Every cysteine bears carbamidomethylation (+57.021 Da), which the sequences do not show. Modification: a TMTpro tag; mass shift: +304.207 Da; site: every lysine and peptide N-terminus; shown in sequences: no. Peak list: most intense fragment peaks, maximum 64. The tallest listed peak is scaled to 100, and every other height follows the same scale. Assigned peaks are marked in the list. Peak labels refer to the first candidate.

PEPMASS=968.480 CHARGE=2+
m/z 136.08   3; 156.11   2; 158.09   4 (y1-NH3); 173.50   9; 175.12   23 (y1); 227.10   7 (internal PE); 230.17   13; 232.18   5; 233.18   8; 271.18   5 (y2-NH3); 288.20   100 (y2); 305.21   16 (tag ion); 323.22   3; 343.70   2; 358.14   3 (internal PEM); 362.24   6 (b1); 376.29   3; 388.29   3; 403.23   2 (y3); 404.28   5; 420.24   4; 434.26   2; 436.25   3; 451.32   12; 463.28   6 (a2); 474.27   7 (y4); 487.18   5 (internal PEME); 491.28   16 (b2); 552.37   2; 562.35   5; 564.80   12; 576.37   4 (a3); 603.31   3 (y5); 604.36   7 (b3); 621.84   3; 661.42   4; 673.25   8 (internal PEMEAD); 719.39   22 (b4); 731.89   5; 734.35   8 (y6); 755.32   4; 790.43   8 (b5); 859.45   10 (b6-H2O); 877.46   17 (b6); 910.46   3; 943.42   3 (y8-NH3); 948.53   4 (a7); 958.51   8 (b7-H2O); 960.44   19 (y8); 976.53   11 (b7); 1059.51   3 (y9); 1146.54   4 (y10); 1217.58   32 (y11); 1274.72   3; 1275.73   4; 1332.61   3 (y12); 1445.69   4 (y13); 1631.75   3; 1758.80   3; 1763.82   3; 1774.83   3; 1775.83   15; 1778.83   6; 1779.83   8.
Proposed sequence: GEIDASVPEMEADLR 90%
PTMs: only the fixed ones
Elemental formula: C75[13C]7H135N19[15N]2O30S
Bonds covered: 13 of 14
Order taken from the database: P8-E9

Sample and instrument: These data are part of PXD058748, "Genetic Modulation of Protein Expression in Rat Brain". The sample was sourced from Rattus norvegicus. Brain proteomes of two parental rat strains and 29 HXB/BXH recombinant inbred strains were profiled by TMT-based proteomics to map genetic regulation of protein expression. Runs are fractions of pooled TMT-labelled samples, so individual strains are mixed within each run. Sample conditions: material: whole brain. Proteins were digested with trypsin. Spectra were recorded on Orbitrap Fusion using HCD fragmentation.